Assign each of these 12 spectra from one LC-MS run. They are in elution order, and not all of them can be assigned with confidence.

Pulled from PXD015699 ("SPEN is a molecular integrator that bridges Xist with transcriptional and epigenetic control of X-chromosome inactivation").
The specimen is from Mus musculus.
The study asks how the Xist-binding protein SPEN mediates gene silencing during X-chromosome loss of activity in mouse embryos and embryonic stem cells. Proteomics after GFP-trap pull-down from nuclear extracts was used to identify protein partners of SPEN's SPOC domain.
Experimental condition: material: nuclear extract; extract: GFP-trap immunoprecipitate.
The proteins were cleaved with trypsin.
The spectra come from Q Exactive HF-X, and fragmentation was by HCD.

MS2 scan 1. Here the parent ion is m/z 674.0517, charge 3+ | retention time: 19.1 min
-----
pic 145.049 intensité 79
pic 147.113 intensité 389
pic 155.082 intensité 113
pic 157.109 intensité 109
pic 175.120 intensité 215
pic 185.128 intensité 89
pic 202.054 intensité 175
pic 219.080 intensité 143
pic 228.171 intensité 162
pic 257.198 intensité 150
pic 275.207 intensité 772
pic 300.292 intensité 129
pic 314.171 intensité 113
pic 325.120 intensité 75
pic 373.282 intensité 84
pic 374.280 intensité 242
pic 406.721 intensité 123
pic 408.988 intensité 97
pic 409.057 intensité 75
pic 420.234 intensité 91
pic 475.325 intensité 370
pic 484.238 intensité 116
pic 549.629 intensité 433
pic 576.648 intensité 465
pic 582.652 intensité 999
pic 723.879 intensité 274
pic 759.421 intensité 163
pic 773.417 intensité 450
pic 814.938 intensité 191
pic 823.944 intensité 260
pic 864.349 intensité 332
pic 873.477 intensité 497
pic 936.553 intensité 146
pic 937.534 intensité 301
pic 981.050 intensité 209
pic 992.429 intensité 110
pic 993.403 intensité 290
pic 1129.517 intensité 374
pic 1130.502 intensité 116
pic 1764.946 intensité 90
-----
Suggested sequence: RAVAREESGKPGAHVTVKK
Match probability: 90%
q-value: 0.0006
Neutral mass: 2019.133 Da
Fragment annotation: y2 (275.207) | b17²⁺ (873.477) | b15²⁺ (773.417) | y1 (147.113) | y4 (475.325) | b18²⁺ (937.534) | b14²⁺ (723.879) | b16²⁺ (823.944) | y3 (374.280) | b16-H2O²⁺ (814.938) | VK internal (228.171) | y2-H2O (257.198) | y9 (936.553) | b7²⁺ (406.721) | PG internal (155.082)

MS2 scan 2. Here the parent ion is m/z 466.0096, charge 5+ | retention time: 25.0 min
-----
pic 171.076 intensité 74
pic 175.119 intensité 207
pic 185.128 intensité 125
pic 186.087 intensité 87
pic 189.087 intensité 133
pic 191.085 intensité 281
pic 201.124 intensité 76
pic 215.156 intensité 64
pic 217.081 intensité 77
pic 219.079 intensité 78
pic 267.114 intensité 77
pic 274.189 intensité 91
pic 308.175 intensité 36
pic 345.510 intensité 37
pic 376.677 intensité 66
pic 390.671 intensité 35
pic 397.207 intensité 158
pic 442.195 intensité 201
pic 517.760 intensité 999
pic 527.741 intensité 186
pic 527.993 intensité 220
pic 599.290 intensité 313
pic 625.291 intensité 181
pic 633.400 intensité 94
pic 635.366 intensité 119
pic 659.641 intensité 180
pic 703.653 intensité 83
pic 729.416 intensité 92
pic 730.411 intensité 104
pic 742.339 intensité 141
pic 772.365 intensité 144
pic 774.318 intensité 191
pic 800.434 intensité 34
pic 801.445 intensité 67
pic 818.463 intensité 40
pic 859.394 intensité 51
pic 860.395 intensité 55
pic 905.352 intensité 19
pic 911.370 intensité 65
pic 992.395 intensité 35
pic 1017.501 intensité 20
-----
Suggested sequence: SMMGDREGQHYPERHGGPER
Match probability: 90%
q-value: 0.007
Neutral mass: 2325.012 Da
Fragment annotation: y9²⁺ (517.760) | y10²⁺ (599.290) | a2 (191.085) | y1 (175.119) | y17³⁺ (659.641) | GQ internal (186.087) | b2 (219.079) | y9³⁺ (345.510) | b9 (992.395)

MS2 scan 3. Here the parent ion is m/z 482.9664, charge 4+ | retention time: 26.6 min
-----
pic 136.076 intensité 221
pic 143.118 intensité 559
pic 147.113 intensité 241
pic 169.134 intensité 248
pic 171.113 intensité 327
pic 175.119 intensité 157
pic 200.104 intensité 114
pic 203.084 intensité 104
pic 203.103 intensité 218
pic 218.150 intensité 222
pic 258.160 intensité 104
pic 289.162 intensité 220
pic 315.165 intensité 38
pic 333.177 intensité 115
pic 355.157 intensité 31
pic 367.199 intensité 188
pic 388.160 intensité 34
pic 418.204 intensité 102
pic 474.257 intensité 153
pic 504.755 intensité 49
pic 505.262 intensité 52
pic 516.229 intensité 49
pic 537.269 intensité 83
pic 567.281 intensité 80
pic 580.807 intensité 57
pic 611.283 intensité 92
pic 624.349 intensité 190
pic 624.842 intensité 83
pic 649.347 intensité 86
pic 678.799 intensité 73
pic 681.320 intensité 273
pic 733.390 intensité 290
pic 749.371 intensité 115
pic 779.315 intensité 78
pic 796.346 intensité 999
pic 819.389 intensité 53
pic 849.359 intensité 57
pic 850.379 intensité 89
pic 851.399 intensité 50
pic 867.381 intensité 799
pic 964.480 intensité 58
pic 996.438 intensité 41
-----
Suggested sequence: MAAAGGGGGGGRYYGGGNEGGR
Match probability: 90%
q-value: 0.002
Neutral mass: 1927.836 Da
Fragment annotation: immonium Y (136.076) | y3 (289.162) | y1 (175.119) | b2 (203.084) | y4 (418.204) | y14²⁺ (678.799) | b20²⁺ (849.359) | b7 (516.229)
Probably co-isolated: VADNSFDAK [z=2] - y1 (147.113) | b2 (171.113) | y2 (218.150) | y3 (333.177) | y5 (567.281) | y6 (681.320) | y7 (796.346) | y8 (867.381)

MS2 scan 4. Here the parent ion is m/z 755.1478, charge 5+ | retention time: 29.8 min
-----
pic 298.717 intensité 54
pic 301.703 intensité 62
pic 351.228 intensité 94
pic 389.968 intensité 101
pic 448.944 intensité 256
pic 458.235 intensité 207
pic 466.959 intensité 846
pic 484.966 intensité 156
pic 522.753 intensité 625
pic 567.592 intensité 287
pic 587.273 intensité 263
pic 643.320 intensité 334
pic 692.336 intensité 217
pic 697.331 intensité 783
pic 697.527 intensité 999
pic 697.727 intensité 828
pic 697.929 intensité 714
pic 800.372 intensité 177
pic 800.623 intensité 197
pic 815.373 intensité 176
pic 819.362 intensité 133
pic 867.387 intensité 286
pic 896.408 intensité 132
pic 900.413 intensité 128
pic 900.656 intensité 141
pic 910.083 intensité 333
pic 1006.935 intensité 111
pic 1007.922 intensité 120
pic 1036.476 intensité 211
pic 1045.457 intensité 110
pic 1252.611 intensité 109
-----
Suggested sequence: SSDERPVSGQDRDRDSQNLQAQEEERDFHNAR
Match probability: 60%
Other possibilities: another sequence or form 40%
Neutral mass: 3770.703 Da
Fragment annotation: y29⁵⁺+i (697.527) | y29⁵⁺+2i (697.727) | y29⁵⁺ (697.331) | y29⁵⁺+3i (697.929) | y8²⁺ (522.753) | b24³⁺ (910.083) | b15³⁺ (567.592) | y9²⁺ (587.273) | y17²⁺ (1036.476) | y7²⁺ (458.235) | y13²⁺ (815.373) | b18-NH3²⁺ (1006.935)

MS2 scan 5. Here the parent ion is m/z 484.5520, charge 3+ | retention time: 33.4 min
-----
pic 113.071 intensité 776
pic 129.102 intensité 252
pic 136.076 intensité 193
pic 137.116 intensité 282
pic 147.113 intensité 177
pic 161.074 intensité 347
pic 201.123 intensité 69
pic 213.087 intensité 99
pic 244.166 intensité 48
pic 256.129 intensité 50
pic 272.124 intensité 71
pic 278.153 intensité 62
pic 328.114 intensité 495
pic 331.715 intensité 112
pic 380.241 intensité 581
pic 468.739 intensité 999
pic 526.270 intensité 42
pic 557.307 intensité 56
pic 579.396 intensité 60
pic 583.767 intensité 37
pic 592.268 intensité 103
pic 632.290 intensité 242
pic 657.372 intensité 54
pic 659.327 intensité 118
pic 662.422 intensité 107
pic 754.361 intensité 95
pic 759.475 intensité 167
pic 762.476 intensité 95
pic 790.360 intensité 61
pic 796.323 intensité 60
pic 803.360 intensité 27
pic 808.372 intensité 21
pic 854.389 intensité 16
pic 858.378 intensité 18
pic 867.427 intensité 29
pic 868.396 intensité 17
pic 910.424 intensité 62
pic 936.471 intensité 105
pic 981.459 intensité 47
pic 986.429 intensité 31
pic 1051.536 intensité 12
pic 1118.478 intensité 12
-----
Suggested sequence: GMPDDPRYNQMK
Match probability: 90%
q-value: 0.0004
Neutral mass: 1450.634 Da
Fragment annotation: y7²⁺ (468.739) | PDD internal (328.114) | a2 (161.074) | y1-H2O (129.102) | y10²⁺ (632.290) | immonium Y (136.076) | y1 (147.113) | PRYNQ internal (659.327) | y7 (936.471) | y2 (278.153) | y9²⁺ (583.767)

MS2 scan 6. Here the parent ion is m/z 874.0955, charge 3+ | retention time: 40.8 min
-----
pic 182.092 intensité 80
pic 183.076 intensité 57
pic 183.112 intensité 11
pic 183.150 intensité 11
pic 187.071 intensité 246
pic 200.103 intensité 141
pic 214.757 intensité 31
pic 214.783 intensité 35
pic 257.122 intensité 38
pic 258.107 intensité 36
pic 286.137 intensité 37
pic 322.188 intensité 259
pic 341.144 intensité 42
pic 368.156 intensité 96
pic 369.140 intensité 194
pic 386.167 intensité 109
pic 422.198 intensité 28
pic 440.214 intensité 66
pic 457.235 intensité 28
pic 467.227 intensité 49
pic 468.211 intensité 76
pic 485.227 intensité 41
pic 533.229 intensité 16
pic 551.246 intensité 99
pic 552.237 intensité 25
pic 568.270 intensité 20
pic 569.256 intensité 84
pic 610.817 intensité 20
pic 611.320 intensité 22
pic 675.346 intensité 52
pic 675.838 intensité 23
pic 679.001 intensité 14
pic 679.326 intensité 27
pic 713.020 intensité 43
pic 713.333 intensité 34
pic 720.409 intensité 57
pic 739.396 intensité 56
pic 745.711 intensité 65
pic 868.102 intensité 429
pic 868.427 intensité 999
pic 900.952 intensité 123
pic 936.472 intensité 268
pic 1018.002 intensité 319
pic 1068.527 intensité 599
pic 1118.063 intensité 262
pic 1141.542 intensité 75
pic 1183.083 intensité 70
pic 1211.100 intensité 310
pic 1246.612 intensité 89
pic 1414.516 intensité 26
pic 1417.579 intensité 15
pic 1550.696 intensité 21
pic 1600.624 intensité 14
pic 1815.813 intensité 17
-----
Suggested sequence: QAGEVTYADAHKERTNEGVIEFR
Match probability: 99%
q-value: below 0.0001
Neutral mass: 2619.265 Da
Fragment annotation: p-NH3³⁺ (868.427) | y18²⁺ (1068.527) | p-H2O³⁺ (868.102) | y17²⁺ (1018.002) | y21²⁺ (1211.100) | y16²⁺ (936.472) | y19²⁺ (1118.063) | y2 (322.188) | GE internal (187.071) | b4-NH3 (369.140) | b2 (200.103) | y15²⁺ (900.952) | b4 (386.167) | b4-H2O (368.156) | y22²⁺ (1246.612) | b6-NH3 (569.256) | b2-H2O (182.092) | b5-NH3 (468.211) | b21-NH3²⁺ (1141.542) | y6 (720.409) | b2-NH3 (183.076) | y12²⁺ (739.396) | y11²⁺ (675.346) | b5-H2O (467.227) | b3 (257.122) | AGE internal (258.107) | y10²⁺+i (611.320) | y10²⁺ (610.817) | b6-H2O (568.270)

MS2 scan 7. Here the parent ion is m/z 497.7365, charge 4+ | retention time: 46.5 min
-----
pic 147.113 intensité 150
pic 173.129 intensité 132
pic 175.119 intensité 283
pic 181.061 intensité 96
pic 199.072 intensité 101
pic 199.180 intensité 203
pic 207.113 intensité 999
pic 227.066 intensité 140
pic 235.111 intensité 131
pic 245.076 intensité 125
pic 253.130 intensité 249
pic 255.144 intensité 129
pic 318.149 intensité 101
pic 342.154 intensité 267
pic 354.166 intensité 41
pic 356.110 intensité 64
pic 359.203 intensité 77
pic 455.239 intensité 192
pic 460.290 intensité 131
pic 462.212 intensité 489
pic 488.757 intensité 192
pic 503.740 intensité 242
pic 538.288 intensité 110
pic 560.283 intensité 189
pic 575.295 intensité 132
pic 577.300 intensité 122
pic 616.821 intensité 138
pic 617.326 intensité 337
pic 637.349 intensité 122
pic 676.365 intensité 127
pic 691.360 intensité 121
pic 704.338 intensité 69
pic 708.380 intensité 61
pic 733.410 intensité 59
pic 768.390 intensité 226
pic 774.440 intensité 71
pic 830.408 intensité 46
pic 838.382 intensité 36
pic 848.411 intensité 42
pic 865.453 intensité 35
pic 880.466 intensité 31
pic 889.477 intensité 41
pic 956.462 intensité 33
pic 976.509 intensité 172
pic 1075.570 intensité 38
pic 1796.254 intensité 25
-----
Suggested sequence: SFEDEFGTVSDKERVDK
Match probability: 90%
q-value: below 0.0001
Neutral mass: 1986.917 Da
Fragment annotation: a2 (207.113) | y11²⁺ (617.326) | y8²⁺ (488.757) | y8 (976.509) | y1 (147.113) | b2 (235.111) | y9²⁺ (538.288) | y9³⁺ (359.203) | y6 (774.440) | y7 (889.477) | y9 (1075.570)

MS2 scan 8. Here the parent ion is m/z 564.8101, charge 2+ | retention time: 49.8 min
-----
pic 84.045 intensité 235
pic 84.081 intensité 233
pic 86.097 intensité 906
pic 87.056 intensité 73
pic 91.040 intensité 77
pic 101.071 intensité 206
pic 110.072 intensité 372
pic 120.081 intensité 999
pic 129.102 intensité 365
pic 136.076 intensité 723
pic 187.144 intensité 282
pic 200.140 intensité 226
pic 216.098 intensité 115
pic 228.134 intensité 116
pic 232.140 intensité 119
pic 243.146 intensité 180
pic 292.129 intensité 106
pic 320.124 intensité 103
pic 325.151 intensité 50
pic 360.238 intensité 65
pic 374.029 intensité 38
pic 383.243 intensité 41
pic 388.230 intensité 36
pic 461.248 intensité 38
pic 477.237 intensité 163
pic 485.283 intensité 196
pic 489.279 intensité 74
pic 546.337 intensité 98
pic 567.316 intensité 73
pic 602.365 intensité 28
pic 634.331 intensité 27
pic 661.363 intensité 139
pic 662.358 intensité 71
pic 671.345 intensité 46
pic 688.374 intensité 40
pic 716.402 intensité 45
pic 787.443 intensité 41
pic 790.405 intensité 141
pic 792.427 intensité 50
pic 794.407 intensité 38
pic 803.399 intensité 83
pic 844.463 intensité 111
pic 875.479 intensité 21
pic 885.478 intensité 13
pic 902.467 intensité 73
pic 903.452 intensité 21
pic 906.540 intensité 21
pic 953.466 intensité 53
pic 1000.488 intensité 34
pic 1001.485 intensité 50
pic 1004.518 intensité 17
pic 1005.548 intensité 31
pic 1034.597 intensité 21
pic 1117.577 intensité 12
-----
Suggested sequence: GNLGANLSGLGR
Match probability: 98%
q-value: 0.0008
Neutral mass: 1127.606 Da
Fragment annotation: immonium L/I (86.097) | y2 (232.140) | y9 (844.463) | y5 (489.279) | immonium N (87.056) | b4-NH3 (325.151) | y7 (716.402) | y8 (787.443) | y6 (602.365)

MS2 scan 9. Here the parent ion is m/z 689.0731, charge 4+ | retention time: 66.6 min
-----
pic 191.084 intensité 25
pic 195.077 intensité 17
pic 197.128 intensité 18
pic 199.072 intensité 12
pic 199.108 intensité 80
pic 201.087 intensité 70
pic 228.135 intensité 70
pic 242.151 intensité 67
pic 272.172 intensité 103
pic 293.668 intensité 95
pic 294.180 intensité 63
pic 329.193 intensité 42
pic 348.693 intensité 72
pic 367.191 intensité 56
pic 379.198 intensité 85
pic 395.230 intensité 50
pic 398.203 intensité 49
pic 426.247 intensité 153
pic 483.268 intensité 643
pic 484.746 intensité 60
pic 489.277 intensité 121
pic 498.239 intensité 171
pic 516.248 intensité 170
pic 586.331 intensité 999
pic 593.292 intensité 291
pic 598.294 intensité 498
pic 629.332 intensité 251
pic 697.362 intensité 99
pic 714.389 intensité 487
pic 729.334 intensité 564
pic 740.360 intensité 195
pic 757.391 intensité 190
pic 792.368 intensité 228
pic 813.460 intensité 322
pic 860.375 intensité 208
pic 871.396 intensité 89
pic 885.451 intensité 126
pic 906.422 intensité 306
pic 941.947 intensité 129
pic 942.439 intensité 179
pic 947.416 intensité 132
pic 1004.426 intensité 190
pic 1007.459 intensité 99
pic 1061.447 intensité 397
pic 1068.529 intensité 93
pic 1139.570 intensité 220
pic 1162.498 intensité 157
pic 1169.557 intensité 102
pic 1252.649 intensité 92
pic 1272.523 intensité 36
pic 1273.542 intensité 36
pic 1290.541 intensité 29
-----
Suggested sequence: EIDERNRPLSDEELDAMFPEGYK
Match probability: 90%
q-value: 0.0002
Neutral mass: 2752.263 Da
Fragment annotation: b15²⁺ (906.422) | y5 (593.292) | b13²⁺ (792.368) | y6 (740.360) | y8 (942.439) | b16²⁺ (941.947) | b17²⁺ (1007.459) | y7 (871.396)

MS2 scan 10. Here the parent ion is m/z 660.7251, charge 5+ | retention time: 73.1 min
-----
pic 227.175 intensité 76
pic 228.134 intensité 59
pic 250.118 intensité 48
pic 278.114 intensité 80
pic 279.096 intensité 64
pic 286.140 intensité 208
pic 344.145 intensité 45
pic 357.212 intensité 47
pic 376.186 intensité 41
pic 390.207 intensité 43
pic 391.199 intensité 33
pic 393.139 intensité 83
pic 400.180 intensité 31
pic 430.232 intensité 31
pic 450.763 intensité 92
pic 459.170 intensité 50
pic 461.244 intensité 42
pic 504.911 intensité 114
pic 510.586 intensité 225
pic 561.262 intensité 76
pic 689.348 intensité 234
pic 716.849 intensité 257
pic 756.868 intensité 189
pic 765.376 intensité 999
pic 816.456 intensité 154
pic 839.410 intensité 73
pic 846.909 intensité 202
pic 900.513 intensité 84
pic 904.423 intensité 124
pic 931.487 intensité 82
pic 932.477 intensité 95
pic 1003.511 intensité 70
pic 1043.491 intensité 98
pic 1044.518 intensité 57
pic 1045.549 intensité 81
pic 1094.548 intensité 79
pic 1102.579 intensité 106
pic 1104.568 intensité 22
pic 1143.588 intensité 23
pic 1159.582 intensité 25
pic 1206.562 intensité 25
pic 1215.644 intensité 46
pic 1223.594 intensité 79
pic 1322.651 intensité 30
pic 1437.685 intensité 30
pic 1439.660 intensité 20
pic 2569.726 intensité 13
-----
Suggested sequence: GLDVEDVKFVINYDYPNSSEDYVHRIGR
Match probability: 90%
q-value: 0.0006
Neutral mass: 3298.589 Da
Fragment annotation: y13²⁺ (765.376) | y12²⁺ (716.849) | y13³⁺ (510.586) | b3 (286.140) | y14²⁺ (846.909) | y13-NH3²⁺ (756.868) | y15²⁺ (904.423) | b10 (1102.579) | y7²⁺ (450.763) | y7 (900.513) | NYD internal (393.139) | NY internal (278.114) | b8-NH3 (839.410) | b9 (1003.511) | YD internal (279.096) | IN internal (228.134) | DVED internal (459.170) | NY-CO internal (250.118) | DVE internal (344.145) | INY internal (391.199)

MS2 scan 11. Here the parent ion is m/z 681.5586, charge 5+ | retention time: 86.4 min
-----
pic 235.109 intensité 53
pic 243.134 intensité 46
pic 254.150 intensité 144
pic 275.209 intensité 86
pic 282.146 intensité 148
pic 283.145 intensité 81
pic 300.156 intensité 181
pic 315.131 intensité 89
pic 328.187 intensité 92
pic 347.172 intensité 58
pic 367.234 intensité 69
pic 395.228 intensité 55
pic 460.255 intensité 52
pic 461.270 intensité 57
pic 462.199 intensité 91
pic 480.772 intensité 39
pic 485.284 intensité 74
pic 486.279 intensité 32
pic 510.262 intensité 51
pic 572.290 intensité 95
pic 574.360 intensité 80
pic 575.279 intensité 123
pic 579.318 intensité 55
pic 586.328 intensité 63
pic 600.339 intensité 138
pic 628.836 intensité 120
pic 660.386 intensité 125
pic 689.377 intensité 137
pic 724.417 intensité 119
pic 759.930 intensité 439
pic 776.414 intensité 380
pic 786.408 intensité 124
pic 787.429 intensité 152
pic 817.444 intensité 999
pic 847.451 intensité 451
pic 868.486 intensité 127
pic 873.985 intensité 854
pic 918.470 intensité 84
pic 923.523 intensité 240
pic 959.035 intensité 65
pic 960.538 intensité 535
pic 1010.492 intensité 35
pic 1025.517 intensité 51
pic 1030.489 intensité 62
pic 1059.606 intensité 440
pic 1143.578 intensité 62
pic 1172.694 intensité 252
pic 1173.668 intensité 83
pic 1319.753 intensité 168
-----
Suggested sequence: TKEQILEEFSKVTEGLTDVILYHQPDDKK
Match probability: 60%
Other possibilities: another sequence or form 40%
Neutral mass: 3402.757 Da
Fragment annotation: b5 (600.339) | y13²⁺ (786.408) | y10²⁺ (628.836) | y9²⁺ (572.290) | y2 (275.209) | y8 (1030.489) | y9 (1143.578)

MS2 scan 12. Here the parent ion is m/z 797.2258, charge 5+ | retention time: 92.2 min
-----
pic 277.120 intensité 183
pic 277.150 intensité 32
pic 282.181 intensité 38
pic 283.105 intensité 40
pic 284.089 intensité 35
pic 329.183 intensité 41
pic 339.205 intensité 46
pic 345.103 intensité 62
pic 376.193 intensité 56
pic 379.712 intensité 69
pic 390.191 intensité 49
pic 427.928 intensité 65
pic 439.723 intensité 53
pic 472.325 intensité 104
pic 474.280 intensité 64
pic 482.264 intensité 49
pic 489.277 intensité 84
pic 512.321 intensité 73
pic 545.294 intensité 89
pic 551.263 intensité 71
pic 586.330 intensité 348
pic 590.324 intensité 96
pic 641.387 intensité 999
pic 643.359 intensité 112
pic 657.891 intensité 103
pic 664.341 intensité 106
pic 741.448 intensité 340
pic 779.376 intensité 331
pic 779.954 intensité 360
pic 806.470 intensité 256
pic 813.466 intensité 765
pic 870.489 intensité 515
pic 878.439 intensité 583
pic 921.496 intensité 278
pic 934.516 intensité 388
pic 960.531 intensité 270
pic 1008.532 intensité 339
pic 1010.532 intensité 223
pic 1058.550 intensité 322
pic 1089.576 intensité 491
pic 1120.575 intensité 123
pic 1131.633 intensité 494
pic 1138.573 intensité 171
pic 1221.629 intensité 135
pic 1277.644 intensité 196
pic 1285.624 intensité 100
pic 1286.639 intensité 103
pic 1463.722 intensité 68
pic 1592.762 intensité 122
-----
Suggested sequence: RELLMGIFEMGWEKPSPIQEESIPIALSGRDILAR
Match probability: 90%
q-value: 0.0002
Neutral mass: 3981.093 Da
Fragment annotation: y12²⁺ (641.387) | b7 (813.466) | y16²⁺ (870.489) | y21²⁺ (1131.633) | b9 (1089.576) | y17²⁺ (934.516) | y14²⁺ (741.448) | y25³⁺ (921.496) | b8 (960.531) | b11 (1277.644) | FE internal (277.120) | b13 (1592.762) | b5 (643.359) | y4 (472.325) | b22-H2O²⁺ (1285.624) | b9²⁺ (545.294) | b4 (512.321) | b12 (1463.722) | y12³⁺ (427.928) | PIQ internal (339.205) | ALSG internal (329.183) | PIA internal (282.181)